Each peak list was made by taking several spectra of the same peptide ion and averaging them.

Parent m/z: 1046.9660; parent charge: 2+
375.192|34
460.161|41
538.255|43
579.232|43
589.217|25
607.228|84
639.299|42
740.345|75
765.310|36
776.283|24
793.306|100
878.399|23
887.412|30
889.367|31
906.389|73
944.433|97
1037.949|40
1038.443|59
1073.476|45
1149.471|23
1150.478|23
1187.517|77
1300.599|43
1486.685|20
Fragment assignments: 375.19 -> y3 +AER, 538.26 -> y4 +Y, 639.30 -> y5 +T, 740.35 -> y6 +T, 887.41 -> y7 +F, 944.43 -> y8 +G, 1073.48 -> y9 +E, 1187.52 -> y10 +N, 1300.60 -> y11 +L, 1486.69 -> y12 +W, 460.16 -> b4, 607.23 -> b5 +F, 793.31 -> b6 +W, 906.39 -> b7 +L, 1149.47 -> b9 +NE, 589.22 -> b5-H2O, 776.28 -> b6-NH3, 889.37 -> b7-NH3, 579.23 -> a5, 765.31 -> a6, 878.40 -> a7, 1037.95 -> parent-H2O^2, 1038.44 -> parent-NH3^2, 1150.48 -> b9 iso1
Best match: TNEDFWLNEGFTTYAER
Reliability: 99%
Monoisotopic mass: 2091.9174 Da
Matched intensity: 100%
Stretches of unproven order: T1-D4, A15-R17

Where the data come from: The sample originates from Zea mays. Ions fragmented via CID.